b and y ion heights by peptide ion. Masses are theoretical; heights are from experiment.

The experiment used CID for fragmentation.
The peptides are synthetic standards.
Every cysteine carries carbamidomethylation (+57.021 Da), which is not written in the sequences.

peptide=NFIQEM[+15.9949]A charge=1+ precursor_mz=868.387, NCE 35
262.1186=5 [b2]
366.1329=17 [y3]
375.2027=31 [b3]
494.1915=60 [y4]
503.2613=19 [b4]
607.2756=68 [y5]
632.3038=81 [b5]
754.3440=11 [y6]
779.3392=100 [b6]

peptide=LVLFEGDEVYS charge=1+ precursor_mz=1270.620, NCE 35
602.3548=3 [b5]
659.3763=3 [b6]
774.4033=9 [b7]
798.3152=4 [y7]
903.4458=32 [b8]
945.3836=5 [y8]
1002.5142=100 [b9]
1058.4677=9 [y9]
1165.5775=97 [b10]

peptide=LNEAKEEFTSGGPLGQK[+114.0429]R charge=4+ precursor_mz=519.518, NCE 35
175.1190=2 [y1]
228.1343=12 [b2]
273.1613=1 [y3²⁺]
301.6721=5 [y4²⁺]
338.5211=5 [y9³⁺]
343.1794=1 [b6²⁺]
357.1768=6 [b3]
358.2141=1 [y5²⁺]
372.2036=10 [y10³⁺]
406.7405=11 [y6²⁺]
407.7007=4 [b7²⁺]
417.2568=6 [y2]
421.2264=4 [y11³⁺]
428.2140=3 [b4]
435.2512=10 [y7²⁺]
463.7620=20 [y8²⁺]
464.2406=14 [y12³⁺]
481.2349=10 [b8²⁺]
507.2780=56 [y9²⁺]
531.7587=6 [b9²⁺]
545.3154=6 [y3]
549.9531=11 [y14³⁺]
556.3090=2 [b5]
557.8018=44 [y10²⁺]
573.6322=36 [y15³⁺]
575.2748=4 [b10²⁺]
602.3369=23 [y4]
603.7855=7 [b11²⁺]
616.6464=100 [y16³⁺]
631.3360=12 [y11²⁺]
632.2962=12 [b12²⁺]
634.3182=2 [b17³⁺]
654.6607=70 [y17³⁺]
680.8226=4 [b13²⁺]
685.3515=4 [b6]
695.8573=2 [y12²⁺]
715.4210=3 [y5]
737.3646=1 [b14²⁺]
760.3786=3 [y13²⁺]
812.4737=1 [y6]
814.3941=3 [b7]
859.9446=2 [y15²⁺]
961.4625=2 [b8]

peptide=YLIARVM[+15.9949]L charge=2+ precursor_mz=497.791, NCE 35
277.1547=50 [b2]
279.1373=4 [y2]
359.7177=9 [y6²⁺]
378.2057=5 [y3]
390.2387=10 [b3]
416.2597=4 [y7²⁺]
432.2440=35 [b7²⁺]
461.2758=3 [b4]
534.3068=7 [y4]
605.3439=38 [y5]
617.3770=6 [b5]
716.4454=6 [b6]
718.4280=100 [y6]
831.5121=2 [y7]
863.4808=4 [b7]

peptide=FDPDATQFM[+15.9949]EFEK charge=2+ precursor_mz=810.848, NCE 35
423.2238=1 [y3]
546.2195=4 [b5]
552.2664=2 [y4]
647.2672=2 [b6]
679.8003=100 [y11²⁺]
699.3018=3 [y5]
737.3138=2 [y12²⁺]
775.3257=3 [b7]
846.3702=7 [y6]
922.3941=2 [b8]
974.4288=5 [y7]
1069.4296=1 [b9]
1075.4764=9 [y8]
1146.5135=4 [y9]
1261.5405=1 [y10]
1358.5933=3 [y11]
1474.5831=1 [b12]

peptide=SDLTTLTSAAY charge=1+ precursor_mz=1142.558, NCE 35
417.1980=1 [b4]
512.2351=4 [y5]
625.3192=4 [y6]
631.3297=9 [b6]
726.3668=2 [y7]
732.3774=9 [b7]
819.4094=8 [b8]
827.4146=4 [y8]
890.4465=36 [b9]
961.4836=100 [b10]

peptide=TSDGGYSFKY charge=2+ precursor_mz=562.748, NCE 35
182.0812=26 [y1]
189.0870=19 [b2]
304.1139=10 [b3]
310.1761=31 [y2]
361.1354=3 [b4]
382.6843=1 [y6²⁺]
418.1569=3 [b5]
457.2445=17 [y3]
468.7085=5 [y8²⁺]
472.2114=19 [b9²⁺]
512.2245=6 [y9²⁺]
544.2766=43 [y4]
581.2202=16 [b6]
668.2522=7 [b7]
707.3399=16 [y5]
764.3614=15 [y6]
815.3206=33 [b8]
821.3828=37 [y7]
936.4098=100 [y8]
943.4156=66 [b9]
1023.4418=8 [y9]

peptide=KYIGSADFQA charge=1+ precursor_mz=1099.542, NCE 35
365.1819=1 [y3]
405.2496=4 [b3]
462.2711=5 [b4]
480.2089=2 [y4]
549.3031=7 [b5]
620.3402=18 [b6]
638.2780=3 [y6]
695.2995=12 [y7]
735.3672=93 [b7]
808.3835=26 [y8]
882.4356=66 [b8]
971.4469=26 [y9]
1010.4942=100 [b9]

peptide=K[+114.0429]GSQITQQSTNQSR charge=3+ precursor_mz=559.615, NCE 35
175.1190=2 [y1]
195.6084=2 [y3²⁺]
262.1510=17 [y2]
300.1666=5 [b2]
303.1537=3 [y5²⁺]
346.6697=7 [y6²⁺]
365.1981=31 [b6²⁺]
387.1987=2 [b3]
390.2096=16 [y3]
410.6990=26 [y7²⁺]
429.2274=31 [b7²⁺]
474.7283=27 [y8²⁺]
493.2567=100 [b8²⁺]
504.2525=38 [y4]
515.2573=29 [b4]
525.2521=41 [y9²⁺]
536.7727=56 [b9²⁺]
581.7942=6 [y10²⁺]
587.2966=17 [b10²⁺]
605.3002=61 [y5]
628.3413=47 [b5]
644.3180=10 [b11²⁺]
645.8235=4 [y11²⁺]
689.3395=3 [y12²⁺]
692.3322=89 [y6]
708.3473=43 [b12²⁺]
717.8502=5 [y13²⁺]
729.3890=35 [b6]
751.8633=16 [b13²⁺]
820.3907=47 [y7]
857.4476=16 [b7]
948.4493=10 [y8]
985.5061=7 [b8]
1049.4971=1 [y9]

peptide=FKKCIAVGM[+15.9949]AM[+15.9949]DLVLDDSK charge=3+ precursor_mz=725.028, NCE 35
234.1448=21 [y2]
276.1707=8 [b2]
282.6518=2 [b4²⁺]
339.1938=5 [b5²⁺]
349.1718=11 [y3]
374.7124=3 [b6²⁺]
395.2213=2 [y7²⁺]
404.2656=3 [b3]
424.2466=16 [b7²⁺]
452.7347=6 [y8²⁺]
464.1987=24 [y4]
526.2524=19 [y9²⁺]
561.7710=21 [y10²⁺]
564.2963=10 [b4]
577.2828=52 [y5]
635.2887=11 [y11²⁺]
663.7994=76 [y12²⁺]
676.3512=51 [y6]
677.3803=32 [b5]
692.8247=46 [b12²⁺]
713.3336=25 [y13²⁺]
748.4174=24 [b6]
749.3668=27 [b13²⁺]
789.4352=21 [y7]
798.9009=29 [b14²⁺]
805.3942=6 [y15²⁺]
847.4858=36 [b7]
855.4430=21 [b15²⁺]
885.4095=5 [y16²⁺]
904.4622=40 [y8]
912.9565=29 [b16²⁺]
949.4570=38 [y17²⁺]
970.4700=100 [b17²⁺]
1013.5045=5 [y18²⁺]
1013.9860=14 [b18²⁺]
1051.4976=21 [y9]
1122.5347=21 [y10]
1326.5916=10 [y12]

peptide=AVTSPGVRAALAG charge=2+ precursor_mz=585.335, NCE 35
171.1128=3 [b2]
260.1605=5 [y3]
272.1605=5 [b3]
331.1976=2 [y4]
359.1925=10 [b4]
402.2347=1 [y5]
406.2429=25 [y9²⁺]
449.7589=7 [y10²⁺]
455.7589=5 [b10²⁺]
456.2453=3 [b5]
500.2827=49 [y11²⁺]
512.3009=42 [b11²⁺]
513.2667=21 [b6]
547.8195=100 [b12²⁺]
549.8170=4 [y12²⁺]
558.3358=15 [y6]
612.3351=4 [b7]
657.4042=2 [y7]
714.4257=6 [y8]
768.4363=5 [b8]
811.4785=62 [y9]
839.4734=4 [b9]
898.5105=14 [y10]
910.5105=16 [b10]
999.5582=17 [y11]
1023.5945=18 [b11]

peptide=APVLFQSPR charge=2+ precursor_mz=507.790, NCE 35
169.0972=11 [b2]
175.1190=1 [y1]
268.1656=21 [b3]
272.1717=9 [y2]
317.6690=3 [y5²⁺]
359.2037=32 [y3]
374.2110=1 [y6²⁺]
381.2496=30 [b4]
423.7452=10 [y7²⁺]
472.2716=62 [y8²⁺]
487.2623=41 [y4]
528.3181=14 [b5]
634.3307=100 [y5]
656.3766=18 [b6]
743.4086=5 [b7]
747.4148=73 [y6]
846.4832=33 [y7]
943.5359=1 [y8]

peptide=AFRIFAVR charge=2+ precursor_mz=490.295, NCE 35
175.1190=49 [y1]
219.1128=11 [b2]
246.6501=1 [y4²⁺]
274.1874=5 [y2]
318.1868=1 [b5²⁺]
345.2245=14 [y3]
353.7054=3 [b6²⁺]
375.2139=27 [b3]
381.2427=12 [y6²⁺]
403.2396=2 [b7²⁺]
454.7769=4 [y7²⁺]
492.2929=6 [y4]
605.3770=74 [y5]
635.3664=13 [b5]
706.4035=50 [b6]
761.4781=1 [y6]
805.4719=100 [b7]